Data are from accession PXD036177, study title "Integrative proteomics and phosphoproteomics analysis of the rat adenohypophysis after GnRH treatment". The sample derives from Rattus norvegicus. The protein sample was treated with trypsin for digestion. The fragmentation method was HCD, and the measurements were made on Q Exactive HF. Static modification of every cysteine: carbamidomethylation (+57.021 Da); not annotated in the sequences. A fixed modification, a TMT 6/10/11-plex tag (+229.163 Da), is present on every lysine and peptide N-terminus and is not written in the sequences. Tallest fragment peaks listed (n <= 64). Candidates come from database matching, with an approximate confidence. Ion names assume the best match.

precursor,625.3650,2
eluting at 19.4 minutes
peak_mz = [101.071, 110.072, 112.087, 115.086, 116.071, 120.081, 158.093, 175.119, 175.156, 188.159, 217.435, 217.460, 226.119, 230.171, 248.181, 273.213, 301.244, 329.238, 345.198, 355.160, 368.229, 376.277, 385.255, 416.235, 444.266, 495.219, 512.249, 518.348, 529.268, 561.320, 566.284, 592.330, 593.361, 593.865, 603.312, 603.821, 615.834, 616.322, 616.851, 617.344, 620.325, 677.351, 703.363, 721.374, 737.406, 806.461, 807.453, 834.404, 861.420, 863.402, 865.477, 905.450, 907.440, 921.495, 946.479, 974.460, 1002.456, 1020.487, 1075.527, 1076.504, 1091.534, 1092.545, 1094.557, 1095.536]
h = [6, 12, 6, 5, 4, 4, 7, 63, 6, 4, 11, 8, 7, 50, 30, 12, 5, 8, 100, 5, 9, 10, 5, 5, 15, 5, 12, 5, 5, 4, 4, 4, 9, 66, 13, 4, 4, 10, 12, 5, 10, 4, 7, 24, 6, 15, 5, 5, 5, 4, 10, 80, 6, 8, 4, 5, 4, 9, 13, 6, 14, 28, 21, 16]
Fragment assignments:
101.071: Q immonium
110.072: H immonium
112.087: R-NH3 immonium
158.093: y(1)-NH3
175.119: y(1)
230.171: tag ion
301.244: a(1)
329.238: b(1)
368.229: y(3)-NH3
385.255: y(3)
444.266: b(2)
616.851: prec-NH3²⁺
737.406: b(5)
806.461: y(7)
865.477: b(6)
921.495: y(8)
Candidate: VDVGHQPLR, near certain, 99%
Formula: C52[13C]4H93N16[15N]O15; Cleavages seen: 5 of 8; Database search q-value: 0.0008; Protein's organism: Rattus norvegicus; Precursor neutral mass: 1248.715 Da